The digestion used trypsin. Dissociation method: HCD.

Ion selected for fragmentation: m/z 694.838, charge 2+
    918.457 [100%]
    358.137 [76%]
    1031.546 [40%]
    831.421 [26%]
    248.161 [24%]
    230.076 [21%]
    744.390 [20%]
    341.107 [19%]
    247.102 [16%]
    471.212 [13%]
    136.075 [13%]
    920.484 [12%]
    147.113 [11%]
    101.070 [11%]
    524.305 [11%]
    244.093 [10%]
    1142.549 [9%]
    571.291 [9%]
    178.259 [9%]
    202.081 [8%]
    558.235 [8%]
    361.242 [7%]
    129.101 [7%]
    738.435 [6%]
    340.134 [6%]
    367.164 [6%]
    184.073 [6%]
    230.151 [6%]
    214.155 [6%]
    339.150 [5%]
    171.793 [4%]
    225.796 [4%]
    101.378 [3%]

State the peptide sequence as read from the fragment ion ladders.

Precursor m/z 694.838 at 2+ works out to 1387.661 Da neutral mass.

Series: y; read from: C-terminus; start: water plus a proton (19.018):
y1 147.113: +128.095 = K
y2 248.161: +101.048 = T
y3 361.242: +113.081 = L/I
y4 524.305: +163.063 = Y
y6 744.390: +220.085 = a mass that would fit G + Y
y7 831.421: +87.031 = S
y8 918.457: +87.036 = S
y9 1031.546: +113.089 = L/I
Gap between the last y ion and the whole peptide (MH+): 357.12 = a gap, not read here

b ladder, read from the N-terminal end, beginning with a proton (1.007):
b2 230.076: +229.069 = a mass that would fit D + N
b3 358.137: +128.061 = Q
b4 471.212: +113.075 = L/I

From these steps alone: [229.069]QLSS[220.085]YLTK. Leu and Ile weigh the same, so both are written L.

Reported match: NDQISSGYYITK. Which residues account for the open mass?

229.069 = ND (calculated 229.070)
220.085 = GY (calculated 220.085)
Whole peptide: calculated 1387.662 Da, measured 1387.661.

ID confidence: 99%
Peaks accounted for: 101.070 is Imm-Q, 129.101 is y1-18, 136.075 is Imm-Y, 147.113 is y1, 202.081 is a2, 230.076 is b2, 230.151 is y2-18, 244.093 is internal-DQ, 248.161 is y2, 341.107 is b3-17, 358.137 is b3, 361.242 is y3, 471.212 is b4, 524.305 is y4, 571.291 is y10-18^2, 744.390 is y6, 831.421 is y7, 918.457 is y8, 1031.546 is y9